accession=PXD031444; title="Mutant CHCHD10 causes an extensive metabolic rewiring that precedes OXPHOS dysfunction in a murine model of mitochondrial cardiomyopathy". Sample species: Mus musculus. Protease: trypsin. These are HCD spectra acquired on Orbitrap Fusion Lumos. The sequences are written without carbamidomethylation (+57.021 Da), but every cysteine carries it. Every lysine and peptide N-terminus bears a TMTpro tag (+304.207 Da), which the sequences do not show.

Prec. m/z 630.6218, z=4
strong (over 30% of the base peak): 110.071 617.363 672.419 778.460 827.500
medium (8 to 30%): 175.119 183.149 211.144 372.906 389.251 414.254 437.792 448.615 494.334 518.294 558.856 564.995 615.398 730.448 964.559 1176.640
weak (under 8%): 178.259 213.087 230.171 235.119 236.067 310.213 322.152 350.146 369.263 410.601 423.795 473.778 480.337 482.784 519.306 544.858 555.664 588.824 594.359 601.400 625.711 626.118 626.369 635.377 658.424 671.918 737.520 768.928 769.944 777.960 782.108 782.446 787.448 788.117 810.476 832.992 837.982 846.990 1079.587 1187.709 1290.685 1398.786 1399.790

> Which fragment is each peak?
y1 175.119, y3 389.251, y4 518.294, y5 617.363, y6 730.448, y7 827.500, y7++ 414.254, y8 964.559, y8++ 482.784, y9 1079.587, y10 1176.640, y10++ 588.824, y11 1290.685, b1 737.520, b1++ 369.263, b2++ 437.792, b3++ 494.334, b4++ 558.856, b4+++ 372.906, b5++ 615.398, b5+++ 410.601, b6++ 672.419, b6+++ 448.615, b8++ 778.460, b8+++ 519.306, b9++ 846.990, b9+++ 564.995, y7-NH3 810.476, y8-H2O++ 473.778, b8-NH3++ 769.944, b9-H2O++ 837.982, precursor-H2O++++ 626.118, precursor-NH3++++ 626.369, internal PI-CO 183.149, internal PI 211.144, internal PD 213.087, internal HP 235.119, internal PIV 310.213, internal PDH 350.146, imm(H) 110.071

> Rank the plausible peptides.
KHLEINPDHPIVETLR, probability 0.99

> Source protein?
Heat shock protein HSP 90-beta (Hsp90ab1, P11499), residues 624 to 639.

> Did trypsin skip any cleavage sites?
The peptide has 1, after K1.

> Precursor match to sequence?
The calculated m/z is 630.6202, so the error is +2.5 ppm.